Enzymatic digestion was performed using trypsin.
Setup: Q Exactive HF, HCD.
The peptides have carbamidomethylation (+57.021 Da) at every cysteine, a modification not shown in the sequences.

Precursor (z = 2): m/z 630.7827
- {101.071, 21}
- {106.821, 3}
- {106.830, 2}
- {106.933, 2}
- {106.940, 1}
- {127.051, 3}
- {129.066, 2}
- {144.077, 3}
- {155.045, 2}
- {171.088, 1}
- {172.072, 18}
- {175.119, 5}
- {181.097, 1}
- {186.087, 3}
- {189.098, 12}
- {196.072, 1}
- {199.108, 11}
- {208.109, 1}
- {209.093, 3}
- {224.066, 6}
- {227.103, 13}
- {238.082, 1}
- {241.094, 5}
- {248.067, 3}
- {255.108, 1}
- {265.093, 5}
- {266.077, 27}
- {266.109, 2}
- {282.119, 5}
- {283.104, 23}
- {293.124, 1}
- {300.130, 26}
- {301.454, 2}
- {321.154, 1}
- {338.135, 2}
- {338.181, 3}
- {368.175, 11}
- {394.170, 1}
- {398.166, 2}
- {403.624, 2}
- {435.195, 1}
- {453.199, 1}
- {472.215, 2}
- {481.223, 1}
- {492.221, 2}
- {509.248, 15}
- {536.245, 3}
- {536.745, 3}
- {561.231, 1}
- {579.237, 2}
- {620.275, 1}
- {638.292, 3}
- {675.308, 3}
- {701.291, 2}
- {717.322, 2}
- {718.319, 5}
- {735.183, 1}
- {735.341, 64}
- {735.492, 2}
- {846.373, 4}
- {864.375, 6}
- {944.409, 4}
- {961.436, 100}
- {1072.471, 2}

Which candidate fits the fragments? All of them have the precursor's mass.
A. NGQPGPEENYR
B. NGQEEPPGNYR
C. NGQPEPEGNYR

C

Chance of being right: 99%
Peak annotations: 101.071 is imm(Q) | 144.077 is a2+ | 155.045 is b2-NH3+ | 172.072 is b2+ | 175.119 is y1+ | 186.087 is int(GQ) | 199.108 is int(PE-CO) | 209.093 is int(PE-H2O) | 227.103 is int(PE) | 282.119 is b3-H2O+ | 283.104 is b3-NH3+ | 300.130 is b3+ | 321.154 is y2-NH3+ | 338.181 is y2+ | 368.175 is y6++ | 398.166 is int(PEGN) | 435.195 is y3-NH3+ | 453.199 is int(PEPE) | 472.215 is y8-H2O++ | 481.223 is y8++ | 492.221 is y4-NH3+ | 509.248 is y4+ | 536.245 is y9-H2O++ | 536.745 is y9-NH3++ | 561.231 is int(PEGNY) | 620.275 is y5-H2O+ | 638.292 is y5+ | 717.322 is y6-H2O+ | 718.319 is y6-NH3+ | 735.341 is y6+ | 846.373 is y7-H2O+ | 864.375 is y7+ | 944.409 is y8-NH3+ | 961.436 is y8+ | 1072.471 is y9-NH3+